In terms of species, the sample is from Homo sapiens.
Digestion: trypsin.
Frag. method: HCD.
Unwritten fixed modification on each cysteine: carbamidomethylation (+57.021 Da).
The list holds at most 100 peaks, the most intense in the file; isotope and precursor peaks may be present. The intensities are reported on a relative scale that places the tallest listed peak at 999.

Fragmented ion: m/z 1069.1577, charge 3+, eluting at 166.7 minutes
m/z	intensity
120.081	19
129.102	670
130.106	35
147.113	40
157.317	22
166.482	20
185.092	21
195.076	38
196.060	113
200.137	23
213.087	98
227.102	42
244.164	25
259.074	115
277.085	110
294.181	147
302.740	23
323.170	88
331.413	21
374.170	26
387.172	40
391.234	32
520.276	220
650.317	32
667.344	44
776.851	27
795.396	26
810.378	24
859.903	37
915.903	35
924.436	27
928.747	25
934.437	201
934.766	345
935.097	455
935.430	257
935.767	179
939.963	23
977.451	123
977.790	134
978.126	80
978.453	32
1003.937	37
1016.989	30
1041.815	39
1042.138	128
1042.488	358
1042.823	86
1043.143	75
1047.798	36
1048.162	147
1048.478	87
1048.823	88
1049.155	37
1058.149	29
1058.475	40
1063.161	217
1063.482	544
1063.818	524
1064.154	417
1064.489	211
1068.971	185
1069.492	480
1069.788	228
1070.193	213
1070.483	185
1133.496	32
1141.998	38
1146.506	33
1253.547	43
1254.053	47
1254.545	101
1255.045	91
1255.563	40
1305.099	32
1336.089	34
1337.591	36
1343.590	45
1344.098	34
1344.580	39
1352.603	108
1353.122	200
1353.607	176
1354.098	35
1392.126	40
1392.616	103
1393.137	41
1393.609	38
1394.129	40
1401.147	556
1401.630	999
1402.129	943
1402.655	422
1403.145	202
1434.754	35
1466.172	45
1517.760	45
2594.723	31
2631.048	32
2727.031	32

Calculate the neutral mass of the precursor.
It comes to 3204.451 Da, via (m/z − 1.00728) × 3.

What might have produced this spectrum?
EM[Oxidation]KPPTSQEEWEAEFQRYQQFPEFK (confidence 99%)

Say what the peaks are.
120.081 is imm. F; 129.102 is y1-18; 130.106 is y1-18+i; 147.113 is y1; 213.087 is b2-64; 259.074 is b2-18; 277.085 is b2; 294.181 is y2; 374.170 is int FPE; 387.172 is b3-18; 520.276 is y4; 650.317 is y5-17; 667.344 is y5; 795.396 is y6; 934.437 is y22^3; 934.766 is y22^3+i; 935.097 is y22^3+2i; 935.430 is y22^3+3i; 1016.989 is y15^2; 1063.161 is prec-18^3; 1063.482 is prec-17^3; 1063.818 is prec-17^3+i; 1064.154 is prec-17^3+2i; 1064.489 is prec-17^3+3i; 1133.496 is b18-17^2; 1141.998 is b18^2; 1253.547 is y19^2; 1254.053 is y19^2+i; 1254.545 is y19^2+2i; 1255.045 is y19^2+3i; 1343.590 is b21^2; 1344.098 is b21^2+i; 1352.603 is y21^2; 1392.126 is b22^2; 1392.616 is y22-17^2; 1401.147 is y22^2; 1517.760 is y11